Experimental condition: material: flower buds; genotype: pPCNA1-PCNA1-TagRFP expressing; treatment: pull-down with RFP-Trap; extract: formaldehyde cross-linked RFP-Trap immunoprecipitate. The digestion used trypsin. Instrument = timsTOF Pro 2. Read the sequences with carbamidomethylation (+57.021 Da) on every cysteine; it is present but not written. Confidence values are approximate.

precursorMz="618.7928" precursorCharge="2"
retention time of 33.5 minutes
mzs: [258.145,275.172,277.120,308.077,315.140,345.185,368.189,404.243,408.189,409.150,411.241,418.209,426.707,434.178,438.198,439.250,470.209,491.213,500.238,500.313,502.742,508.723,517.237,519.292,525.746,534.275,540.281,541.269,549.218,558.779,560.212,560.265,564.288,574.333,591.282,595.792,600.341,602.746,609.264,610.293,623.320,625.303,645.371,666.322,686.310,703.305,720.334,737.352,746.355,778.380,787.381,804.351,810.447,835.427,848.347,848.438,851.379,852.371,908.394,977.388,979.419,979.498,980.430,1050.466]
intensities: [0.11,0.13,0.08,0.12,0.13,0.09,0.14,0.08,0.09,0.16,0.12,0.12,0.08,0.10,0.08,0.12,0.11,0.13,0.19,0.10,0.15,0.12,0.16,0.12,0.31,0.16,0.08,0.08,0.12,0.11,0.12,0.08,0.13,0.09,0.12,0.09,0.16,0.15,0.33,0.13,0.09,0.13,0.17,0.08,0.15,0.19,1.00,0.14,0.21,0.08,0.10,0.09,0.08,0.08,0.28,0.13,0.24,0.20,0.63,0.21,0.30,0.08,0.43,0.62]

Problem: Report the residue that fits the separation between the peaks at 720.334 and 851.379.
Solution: The two peaks differ by 131.045; this matches methionine (M), residue mass 131.040.

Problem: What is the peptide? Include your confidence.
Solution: {"SVAAGMN[Deamidated]AMDLR": "very likely"}

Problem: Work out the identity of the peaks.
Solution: 258.145 = b3 | 368.189 = b5-18 | 517.237 = b6 | 525.746 = y10(2+) | 534.275 = y4 | 703.305 = b8 | 720.334 = y6 | 851.379 = y7 | 908.394 = y8 | 979.419 = y9 | 1050.466 = y10